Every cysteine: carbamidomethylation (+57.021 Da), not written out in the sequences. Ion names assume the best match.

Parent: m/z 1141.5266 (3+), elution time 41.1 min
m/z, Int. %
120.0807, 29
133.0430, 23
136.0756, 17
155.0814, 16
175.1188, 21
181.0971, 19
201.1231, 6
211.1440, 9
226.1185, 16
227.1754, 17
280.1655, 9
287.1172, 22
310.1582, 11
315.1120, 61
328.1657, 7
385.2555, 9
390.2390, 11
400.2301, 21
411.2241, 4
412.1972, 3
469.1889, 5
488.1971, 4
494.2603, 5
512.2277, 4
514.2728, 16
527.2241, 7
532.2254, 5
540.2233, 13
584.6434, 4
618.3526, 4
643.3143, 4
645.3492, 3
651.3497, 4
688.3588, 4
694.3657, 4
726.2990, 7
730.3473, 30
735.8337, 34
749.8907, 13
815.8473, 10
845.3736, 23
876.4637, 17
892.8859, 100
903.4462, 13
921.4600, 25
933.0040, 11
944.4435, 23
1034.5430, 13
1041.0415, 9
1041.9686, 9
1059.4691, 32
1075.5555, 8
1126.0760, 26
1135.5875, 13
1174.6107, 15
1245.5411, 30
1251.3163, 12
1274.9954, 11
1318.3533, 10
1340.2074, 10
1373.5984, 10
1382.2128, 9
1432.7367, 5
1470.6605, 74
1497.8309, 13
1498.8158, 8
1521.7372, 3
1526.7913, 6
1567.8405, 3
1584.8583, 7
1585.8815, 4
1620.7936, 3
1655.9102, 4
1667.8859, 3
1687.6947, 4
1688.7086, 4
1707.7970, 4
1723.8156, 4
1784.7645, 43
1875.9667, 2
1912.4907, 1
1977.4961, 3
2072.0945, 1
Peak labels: 175.1188 = y1, 400.2301 = y3, 514.2728 = y4, 643.3143 = y5, 730.3473 = y6, 845.3736 = y7, 944.4435 = y8, 1059.4691 = y9, 1245.5411 = y10, 1373.5984 = y12, 1470.6605 = y13, 735.8337 = y13(2+), 815.8473 = y14(2+), 1784.7645 = y16, 892.8859 = y16(2+), 227.1754 = b2, 390.2390 = b3, 618.3526 = b5, 921.4600 = b8, 1034.5430 = b9, 903.4462 = b8-18, 1521.7372 = b13-18, 1620.7936 = b14-18, 155.0814 = int PG, 201.1231 = int TV, 226.1185 = int PQ, 315.1120 = int PGC, 412.1972 = int PGAW, 469.1889 = int PGCPG, 527.2241 = int PGAWD, 540.2233 = int PGCPGA, 120.0807 = imm. F, 133.0430 = imm. C(cam), 136.0756 = imm. Y
Match: ILYLDSSEICFPTVPGCPGAWDVDSENPQR (high, 99%)
PTMs: only the fixed ones
Monoisotopic mass: 3421.5595 Da
Error: -0.4 ppm
Intensity explained: 66%
Backbone bonds with an ion: 18 of 29
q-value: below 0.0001
Protein match: Extended synaptotagmin-1 (ESYT1, Q9BSJ8)
Protein positions: 595-624
Species: Homo sapiens
Neutral mass: 3421.558 Da
Residues whose order the peaks leave open: L4-D5, S6-E8, C10-V14, P15-G16, G19-A20, P28-Q29

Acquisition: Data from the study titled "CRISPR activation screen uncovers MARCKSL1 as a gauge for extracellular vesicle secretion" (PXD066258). Sample: Homo sapiens. The digest was prepared with trypsin. Fragmented using HCD.